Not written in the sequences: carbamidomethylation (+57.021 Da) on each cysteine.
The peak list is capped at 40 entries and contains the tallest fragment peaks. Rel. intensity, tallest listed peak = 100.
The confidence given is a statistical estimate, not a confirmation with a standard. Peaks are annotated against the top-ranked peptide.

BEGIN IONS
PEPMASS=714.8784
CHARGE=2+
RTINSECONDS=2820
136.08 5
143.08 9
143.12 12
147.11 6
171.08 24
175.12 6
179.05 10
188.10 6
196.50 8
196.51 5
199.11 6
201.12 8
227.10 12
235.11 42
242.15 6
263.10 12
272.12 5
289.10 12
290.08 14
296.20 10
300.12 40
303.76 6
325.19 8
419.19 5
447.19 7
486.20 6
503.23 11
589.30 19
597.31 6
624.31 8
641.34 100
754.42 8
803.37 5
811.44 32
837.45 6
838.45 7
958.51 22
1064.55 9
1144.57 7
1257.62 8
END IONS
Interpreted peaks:
| m/z | ion |
|---|---|
| 179.05 | y1 |
| 201.12 | b2 |
| 289.10 | y2-18 |
| 290.08 | y2-17 |
| 296.20 | b3-18 |
| 486.20 | y4-17 |
| 503.23 | y4 |
| 803.37 | y7 |
Peptide: VTIAGLAGKDPVQC
Reliability: more likely than not
Competing matches: none in contention
Observed mass: 1427.742 Da

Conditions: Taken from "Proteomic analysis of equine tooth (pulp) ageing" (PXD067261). Origin (species): Equus caballus. Label-free proteomics of horse cheek tooth dental pulp to characterise protein changes with ageing and dental disease. Teeth came from mature adult, old healthy and diseased (apical infection) horses, with old healthy teeth as age-matched controls for disease. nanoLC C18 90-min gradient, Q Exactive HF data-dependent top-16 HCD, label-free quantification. The sample: material: dental pulp of cheek tooth; extract: guanidine hydrochloride extract. Protease for the digest: trypsin. Recorded on Q Exactive HF.